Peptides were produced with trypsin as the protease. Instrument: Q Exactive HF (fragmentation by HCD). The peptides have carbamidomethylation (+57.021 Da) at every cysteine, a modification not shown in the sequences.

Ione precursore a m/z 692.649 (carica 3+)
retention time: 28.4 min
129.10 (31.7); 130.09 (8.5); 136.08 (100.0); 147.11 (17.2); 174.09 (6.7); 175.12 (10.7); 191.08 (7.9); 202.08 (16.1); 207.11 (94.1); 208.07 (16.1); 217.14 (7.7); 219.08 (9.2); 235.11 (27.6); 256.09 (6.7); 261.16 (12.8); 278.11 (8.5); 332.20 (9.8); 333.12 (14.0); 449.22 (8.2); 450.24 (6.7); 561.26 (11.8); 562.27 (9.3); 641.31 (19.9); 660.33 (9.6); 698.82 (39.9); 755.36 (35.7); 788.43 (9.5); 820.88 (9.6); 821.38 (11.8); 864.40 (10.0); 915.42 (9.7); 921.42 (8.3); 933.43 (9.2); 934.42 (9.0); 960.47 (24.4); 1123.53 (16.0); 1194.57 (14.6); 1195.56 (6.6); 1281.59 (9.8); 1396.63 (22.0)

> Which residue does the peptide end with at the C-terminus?
That is lysine (K).

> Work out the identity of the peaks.
147.11: y1, 261.16: y2, 332.20: y3, 561.26: y5, 660.33: y6, 788.43: y7, 960.47: y9, 1123.53: y10, 562.27: y10 2+, 1194.57: y11, 1281.59: y12, 641.31: y12 2+, 1396.63: y13, 698.82: y13 2+, 755.36: y14 2+, 820.88: y15 2+, 864.40: y16 2+, 921.42: y17 2+, 235.11: b2, 129.10: y1-H2O, 130.09: y1-NH3, 207.11: a2, 174.09: internal-NS-CO, 191.08: internal-SM-CO, 202.08: internal-NS, 219.08: internal-SM, 278.11: internal-YN, 333.12: internal-NSM, 136.08: immonium Y, 821.38: y15 2+ M+1

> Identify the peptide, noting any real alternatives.
AYNSMLN(deam)SAYGDKVNDANK
Probability: 0.99
Not ruled out: none close

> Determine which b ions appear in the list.
b2.

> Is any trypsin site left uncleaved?
1 (after K13).

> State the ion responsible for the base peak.
The ion at m/z 136.08 is immonium Y, corresponding to the immonium ion of tyrosine.